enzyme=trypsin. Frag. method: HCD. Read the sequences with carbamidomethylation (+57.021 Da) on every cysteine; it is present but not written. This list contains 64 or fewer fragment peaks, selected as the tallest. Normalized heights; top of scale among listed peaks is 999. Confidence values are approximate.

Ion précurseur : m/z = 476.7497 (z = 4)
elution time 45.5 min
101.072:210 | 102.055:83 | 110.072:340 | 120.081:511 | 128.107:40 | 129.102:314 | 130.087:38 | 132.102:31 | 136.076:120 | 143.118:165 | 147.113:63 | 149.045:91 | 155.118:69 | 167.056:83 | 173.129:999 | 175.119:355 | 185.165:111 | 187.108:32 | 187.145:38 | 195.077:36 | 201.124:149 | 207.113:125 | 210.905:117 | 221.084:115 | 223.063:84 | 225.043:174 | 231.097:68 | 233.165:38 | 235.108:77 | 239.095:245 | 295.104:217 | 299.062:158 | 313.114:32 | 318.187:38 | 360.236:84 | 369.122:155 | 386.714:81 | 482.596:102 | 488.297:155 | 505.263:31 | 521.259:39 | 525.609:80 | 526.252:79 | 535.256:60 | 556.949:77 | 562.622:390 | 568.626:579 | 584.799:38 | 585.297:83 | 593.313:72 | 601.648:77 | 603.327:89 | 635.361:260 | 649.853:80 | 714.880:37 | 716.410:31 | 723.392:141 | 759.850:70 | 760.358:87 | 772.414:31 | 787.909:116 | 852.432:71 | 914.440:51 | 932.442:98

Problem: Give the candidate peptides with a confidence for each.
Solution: TVEEFLRQEHFQGKR
Estimated probability: 0.99
Also possible: -

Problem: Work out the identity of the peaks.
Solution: [(173.13, "a2"), (568.63, "y13+++"), (120.08, "F immonium"), (175.12, "y1"), (110.07, "H immonium"), (635.36, "y5"), (101.07, "Q immonium"), (488.30, "y4"), (201.12, "b2"), (723.39, "y11++"), (787.91, "y12++"), (482.60, "y11+++"), (360.24, "y3"), (102.06, "E immonium"), (386.71, "y6++"), (525.61, "y12+++"), (649.85, "y10++"), (601.65, "y14+++"), (593.31, "y9++"), (852.43, "y13++"), (318.19, "y5++"), (584.80, "y9-NH3++"), (714.88, "y11-NH3++"), (772.41, "y6")]

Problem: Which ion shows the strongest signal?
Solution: The ion a2 accounts for m/z 173.129: the first 2 residues (TV), charge 1+, minus CO.

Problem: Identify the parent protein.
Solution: 2'-5'-oligoadenylate synthase-like protein (OASL, Q15646), residues 39 to 53.

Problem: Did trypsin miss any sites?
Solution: missed=2; after R7 and K14.